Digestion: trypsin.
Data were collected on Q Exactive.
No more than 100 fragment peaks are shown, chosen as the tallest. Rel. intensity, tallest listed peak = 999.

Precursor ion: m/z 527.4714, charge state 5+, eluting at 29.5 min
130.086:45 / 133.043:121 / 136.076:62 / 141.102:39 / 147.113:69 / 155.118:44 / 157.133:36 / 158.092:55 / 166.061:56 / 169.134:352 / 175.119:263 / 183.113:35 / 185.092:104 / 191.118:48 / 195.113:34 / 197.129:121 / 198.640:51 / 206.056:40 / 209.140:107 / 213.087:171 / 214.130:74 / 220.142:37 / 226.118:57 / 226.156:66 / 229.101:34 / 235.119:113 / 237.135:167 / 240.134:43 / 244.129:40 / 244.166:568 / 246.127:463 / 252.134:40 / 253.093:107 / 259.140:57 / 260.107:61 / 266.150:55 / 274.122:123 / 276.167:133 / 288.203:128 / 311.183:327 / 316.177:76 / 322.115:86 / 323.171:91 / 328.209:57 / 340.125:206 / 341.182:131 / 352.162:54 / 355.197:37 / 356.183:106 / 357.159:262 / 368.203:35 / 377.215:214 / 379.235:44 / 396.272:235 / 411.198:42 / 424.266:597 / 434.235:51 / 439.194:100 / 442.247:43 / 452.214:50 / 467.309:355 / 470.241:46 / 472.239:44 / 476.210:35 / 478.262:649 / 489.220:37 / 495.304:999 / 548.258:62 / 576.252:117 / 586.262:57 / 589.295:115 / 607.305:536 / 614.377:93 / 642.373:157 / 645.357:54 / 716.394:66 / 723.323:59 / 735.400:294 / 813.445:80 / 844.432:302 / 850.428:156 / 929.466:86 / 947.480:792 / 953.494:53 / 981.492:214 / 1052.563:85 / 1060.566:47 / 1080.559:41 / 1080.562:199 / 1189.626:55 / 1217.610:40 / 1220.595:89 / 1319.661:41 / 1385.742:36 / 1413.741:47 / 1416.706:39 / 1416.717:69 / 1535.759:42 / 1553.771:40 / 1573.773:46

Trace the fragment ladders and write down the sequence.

The uncharged mass of the precursor at m/z 527.4714 (5+) is 2632.321 Da.

We read the y series from the C-terminus, starting from water plus a proton (19.018):
y1 175.119: +156.101 = R
y2 276.167: +101.048 = T
y3 377.215: +101.048 = T
y4 478.262: +101.047 = T
y5 607.305: +129.043 = E
y6 735.400: +128.095 = K
y7 850.428: +115.028 = D
y8 947.480: +97.052 = P
y9 1060.566: +113.086 = L/I
y10 1220.595: +160.029 = C(+57.02)
y11 1319.661: +99.066 = V
y12 1416.717: +97.056 = P
y13 1553.771: +137.054 = H
Final y -> MH+: 1079.56 = a gap, not read here

b-ion series, N-terminus onward, starting at 1.007 (a proton):
b1 214.130: +213.123 = R with the terminal +57.02
b2 311.183: +97.053 = P
b3 424.266: +113.083 = L/I
b4 495.304: +71.038 = A
b5 642.373: +147.069 = F
b7 844.432: +202.059 = perhaps A + M, or D + S (order unknown)
b8 981.492: +137.060 = H
b9 1080.559: +99.067 = V
b10 1217.610: +137.051 = H
b12 1413.741: +196.131 = perhaps P + V (order unknown)
b13 1573.773: +160.032 = C(+57.02)

So far the sequence reads (cam)-RPLAF[202.059 Da]HVHPVC(cam)LPDKETTTR, with masses in place of the unread parts. Read L as L or I.

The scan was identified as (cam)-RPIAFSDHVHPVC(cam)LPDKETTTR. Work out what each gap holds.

The gap of 202.059 is SD, calculated 202.059.
Its calculated mass is 2632.318 Da, and the precursor gives 2632.321.

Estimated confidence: 90%
Annotation: 495.304 b4, 947.480 y8, 478.262 y4, 424.266 b3, 607.305 y5, 246.127 internal C(cam)L-CO, 467.309 a4, 169.134 internal PV-CO, 311.183 b2, 844.432 b7, 735.400 y6, 175.119 y1, 357.159 internal PVC(cam), 396.272 a3, 377.215 y3, 981.492 b8, 340.125 internal SDH, 213.087 internal PD, 237.135 internal HV, 642.373 b5, 850.428 y7, 276.167 y2, 341.182 internal PDK, 274.122 internal C(cam)L, 197.129 internal PV, 133.043 imm. C(cam), 589.295 y5-H2O, 235.119 internal HP, 209.140 internal HV-CO, 253.093 internal DH, 185.092 internal PD-CO, 439.194 internal SDHV, 614.377 a5, 1220.595 y10, 929.466 y8-H2O, 322.115 internal SDH-H2O, 1052.563 a9, 214.130 b1, 1416.717 y12, 260.107 internal VC(cam), 259.140 y2-NH3, 158.092 y1-NH3, 1189.626 a10, 352.162 internal DHV, 953.494 a8, 1413.741 b12, 1060.566 y9, 470.241 internal PVC(cam)L, 1573.773 b13, 1535.759 y13-H2O, 1080.559 b9, 1319.661 y11, 1217.610 b10, 1553.771 y13, 244.129 internal DK, 489.220 internal DHVH, 1385.742 a12, 368.203 y6(2+)